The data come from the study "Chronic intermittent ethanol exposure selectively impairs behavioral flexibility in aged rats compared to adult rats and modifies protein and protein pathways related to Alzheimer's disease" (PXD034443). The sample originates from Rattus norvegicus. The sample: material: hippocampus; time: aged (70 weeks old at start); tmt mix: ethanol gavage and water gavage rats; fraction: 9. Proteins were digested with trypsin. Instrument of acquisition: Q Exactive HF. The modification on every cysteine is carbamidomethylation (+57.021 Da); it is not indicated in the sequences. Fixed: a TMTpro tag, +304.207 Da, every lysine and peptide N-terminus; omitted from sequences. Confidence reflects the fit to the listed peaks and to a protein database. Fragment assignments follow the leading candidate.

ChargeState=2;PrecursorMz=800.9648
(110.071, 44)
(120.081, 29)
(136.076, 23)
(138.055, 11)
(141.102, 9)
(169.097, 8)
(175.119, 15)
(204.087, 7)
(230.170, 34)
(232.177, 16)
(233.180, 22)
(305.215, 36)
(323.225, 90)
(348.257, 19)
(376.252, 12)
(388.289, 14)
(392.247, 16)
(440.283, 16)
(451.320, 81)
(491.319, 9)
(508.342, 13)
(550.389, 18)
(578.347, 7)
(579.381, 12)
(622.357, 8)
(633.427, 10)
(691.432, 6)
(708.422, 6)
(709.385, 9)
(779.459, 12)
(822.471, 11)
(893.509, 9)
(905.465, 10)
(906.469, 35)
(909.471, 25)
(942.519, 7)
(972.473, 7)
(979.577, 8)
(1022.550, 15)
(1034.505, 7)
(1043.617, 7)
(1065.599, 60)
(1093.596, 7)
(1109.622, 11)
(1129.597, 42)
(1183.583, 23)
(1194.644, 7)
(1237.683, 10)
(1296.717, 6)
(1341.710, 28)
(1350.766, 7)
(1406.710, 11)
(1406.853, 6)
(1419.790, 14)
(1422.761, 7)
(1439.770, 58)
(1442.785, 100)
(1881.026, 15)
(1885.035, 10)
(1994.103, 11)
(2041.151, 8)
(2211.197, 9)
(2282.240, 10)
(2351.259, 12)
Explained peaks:
ion	m/z
y1 +K	451.320
y2 +G	508.342
y3 +A	579.381
y4 +E	708.422
y5 +A	779.459
y7 +SL	979.577
b1 +S	392.247
b2 +V	491.319
b3 +M	622.357
b4 +S	709.385
b5 +L	822.471
b6 +A	893.509
b7 +E	1022.550
b8 +A	1093.596
a8	1065.599
tag ion	305.215
Putative peptide: SVMSLAEAGK
Estimated confidence: 99%
Not ruled out: none close
PTMs: only the fixed ones
Theoretical neutral mass: 1599.9151 Da
Intensity explained: 25%
Bond coverage: 9 of 9
Observed mass: 1599.915 Da
Stretches of unproven order: none